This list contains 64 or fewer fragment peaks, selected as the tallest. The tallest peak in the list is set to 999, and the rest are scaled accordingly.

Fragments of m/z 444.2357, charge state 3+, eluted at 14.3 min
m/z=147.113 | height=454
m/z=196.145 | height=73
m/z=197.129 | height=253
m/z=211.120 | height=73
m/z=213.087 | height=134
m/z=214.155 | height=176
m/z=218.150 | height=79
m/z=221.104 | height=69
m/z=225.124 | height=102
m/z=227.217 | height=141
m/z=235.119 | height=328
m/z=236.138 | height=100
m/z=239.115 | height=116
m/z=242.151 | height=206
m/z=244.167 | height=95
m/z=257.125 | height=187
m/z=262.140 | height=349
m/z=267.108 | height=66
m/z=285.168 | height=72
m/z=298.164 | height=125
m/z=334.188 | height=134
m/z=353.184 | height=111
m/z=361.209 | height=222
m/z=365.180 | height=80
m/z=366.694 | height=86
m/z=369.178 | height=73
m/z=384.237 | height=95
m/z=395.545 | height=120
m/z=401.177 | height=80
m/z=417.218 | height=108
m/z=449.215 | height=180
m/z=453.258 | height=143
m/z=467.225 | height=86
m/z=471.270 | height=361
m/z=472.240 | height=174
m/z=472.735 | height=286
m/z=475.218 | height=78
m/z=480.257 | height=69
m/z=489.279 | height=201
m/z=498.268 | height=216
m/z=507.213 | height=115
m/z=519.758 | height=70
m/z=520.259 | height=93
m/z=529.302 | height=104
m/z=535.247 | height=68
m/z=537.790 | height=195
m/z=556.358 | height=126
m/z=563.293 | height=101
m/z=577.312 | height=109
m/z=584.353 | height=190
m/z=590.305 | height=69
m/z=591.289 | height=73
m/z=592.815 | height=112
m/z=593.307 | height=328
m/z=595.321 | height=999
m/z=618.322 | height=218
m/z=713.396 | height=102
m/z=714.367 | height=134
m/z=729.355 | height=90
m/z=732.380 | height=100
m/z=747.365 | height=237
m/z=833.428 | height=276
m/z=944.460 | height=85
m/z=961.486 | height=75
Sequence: GAQLQTHPHVDK (99%)
PTMs: none | Elemental formula: C57H91N19O18 | Monoisotopic mass: 1329.6789 Da | Precursor mass error: +4.7 ppm | Matched intensity: 58% | Bonds covered: 9 of 11 | From protein: Coatomer subunit delta (arcn1b, Q7ZU89) | Organism: Danio rerio
Interpreted peaks:
147.113: y1
214.155: int(QL-CO)
235.119: int(HP)
239.115: b3-H2O
242.151: int(QL)
257.125: b3
262.140: y2
298.164: y5^2
334.188: int(PHV)
353.184: b4-NH3
361.209: y3
366.694: y6^2
417.218: b8^2
449.215: int(PHVD)
472.240: y8-H2O^2
472.735: y8-NH3^2
480.257: b5-H2O
498.268: b5
537.790: y9^2
577.312: y5-H2O
592.815: y10-H2O^2
593.307: y10-NH3^2
595.321: y5
714.367: y6-H2O
732.380: y6
833.428: b8
944.460: y8-NH3
961.486: y8

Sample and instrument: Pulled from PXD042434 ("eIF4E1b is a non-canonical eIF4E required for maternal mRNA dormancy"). Origin (species): Danio rerio. Digest: trypsin. Precursors were fragmented using HCD.